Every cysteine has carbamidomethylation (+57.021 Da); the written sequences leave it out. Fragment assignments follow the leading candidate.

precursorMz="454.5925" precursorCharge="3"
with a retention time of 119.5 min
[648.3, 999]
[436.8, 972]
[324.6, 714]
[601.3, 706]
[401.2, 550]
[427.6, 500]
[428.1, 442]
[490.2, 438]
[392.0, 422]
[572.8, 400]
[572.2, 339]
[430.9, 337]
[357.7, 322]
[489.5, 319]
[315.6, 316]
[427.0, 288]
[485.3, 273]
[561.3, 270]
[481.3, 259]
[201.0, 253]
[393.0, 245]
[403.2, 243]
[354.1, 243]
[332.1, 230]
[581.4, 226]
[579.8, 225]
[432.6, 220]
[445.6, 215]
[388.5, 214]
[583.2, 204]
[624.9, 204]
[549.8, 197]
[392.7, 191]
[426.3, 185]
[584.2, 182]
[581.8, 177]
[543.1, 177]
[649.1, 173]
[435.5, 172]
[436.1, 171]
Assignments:
332.1  y(3)
403.2  y(4)
490.2  y(5)
561.3  y(6)
648.3  y(7)
324.6  y(7)(2+)
481.3  y(10)(2+)
581.4  y(12)(2+)
624.9  y(13)(2+)
201.0  b(2)
601.3  b(6)
357.7  b(7)(2+)
436.8  b(9)(2+)
579.8  b(12)(2+)
427.6  b(9)-18(2+)
401.2  b(4) or b(8)(2+)
649.1  y(7) 13C
Leading candidate: ISVTSLISASAQGK
Estimated probability: 0.99
Alternatives: none
Formula: C58H104N16O21
Error: -0.4 ppm
Intensity explained: 55%
Cleavages seen: 10 of 13
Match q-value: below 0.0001
Source protein: USG-1 protein (usg, P08390)
Protein positions: 153-166
Organism: Escherichia coli

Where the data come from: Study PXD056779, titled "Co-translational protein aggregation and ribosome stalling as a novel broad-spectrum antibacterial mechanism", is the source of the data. The sample was taken from Escherichia coli. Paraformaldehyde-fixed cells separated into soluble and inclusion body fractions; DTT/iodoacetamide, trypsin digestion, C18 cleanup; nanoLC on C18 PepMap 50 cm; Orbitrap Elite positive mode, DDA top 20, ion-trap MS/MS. Digestion was done with trypsin. Spectra from LTQ Orbitrap Elite. Expect fragment mass errors of up to 0.5 m/z.